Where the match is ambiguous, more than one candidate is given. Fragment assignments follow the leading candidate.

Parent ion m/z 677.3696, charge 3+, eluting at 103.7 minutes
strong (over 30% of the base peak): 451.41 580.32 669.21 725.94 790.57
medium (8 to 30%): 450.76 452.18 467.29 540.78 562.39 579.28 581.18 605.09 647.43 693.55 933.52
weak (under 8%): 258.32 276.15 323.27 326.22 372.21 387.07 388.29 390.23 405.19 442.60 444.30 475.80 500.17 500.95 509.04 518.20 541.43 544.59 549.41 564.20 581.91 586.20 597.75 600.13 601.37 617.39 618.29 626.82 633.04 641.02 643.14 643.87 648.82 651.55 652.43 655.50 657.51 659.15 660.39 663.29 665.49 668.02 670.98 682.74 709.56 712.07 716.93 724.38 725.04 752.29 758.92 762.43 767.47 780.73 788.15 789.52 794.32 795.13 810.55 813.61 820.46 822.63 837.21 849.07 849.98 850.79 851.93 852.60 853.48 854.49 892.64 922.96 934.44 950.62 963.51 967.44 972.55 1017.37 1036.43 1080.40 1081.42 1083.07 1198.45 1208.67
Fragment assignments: y1 +K[TMTpro] (451.41); y2 +E (580.32); y3 +L (693.55); y4 +E (822.63); y5 +Q (950.62); y6²⁺ +F (549.41); b5 (820.46); b6 +I (933.52); b6²⁺ (467.29); b7²⁺ +F (540.78); b8 +Q (1208.67); b8²⁺ (605.09); b9²⁺ +E (669.21); b10²⁺ +L (725.94); b11²⁺ +E (790.57); y2-H2O (562.39); y2 13C (581.18); b6 13C (934.44)
Peptide: [TMTpro]-AEADEIFQELEK[TMTpro] (0.99)
Formula: C78[13C]14H146N16[15N]4O30; Mass error: +0.2 ppm; Bonds covered: 7 of 11; Precursor neutral mass: 2029.087 Da

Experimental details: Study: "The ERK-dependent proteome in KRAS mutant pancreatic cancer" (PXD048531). The specimen is from Homo sapiens. The study maps ERK-dependent protein and phosphosite changes in KRAS mutant pancreatic cancer cell lines treated with the selective ERK1/2 inhibitor SCH772984 or DMSO for 1 and 24 h. Each cell line forms one TMTpro 16-plex set (quadruplicates per condition and time), fractionated by high-pH reversed phase and analysed for global proteome and Fe-NTA/TiO2-enriched phosphoproteome. Experimental condition: material: cultured cells; health: pancreatic ductal adenocarcinoma (KRAS mutant); extract: total peptides (global proteome); multiplexed conditions: SCH772984 1 uM vs vehicle (DMSO), 1 h and 24 h; fraction: 8. Enzyme used for proteolysis: trypsin. Acquisition details: instrument Orbitrap Fusion Lumos, fragmentation CID. Fragments were measured at unit resolution, so match them within 0.5 m/z.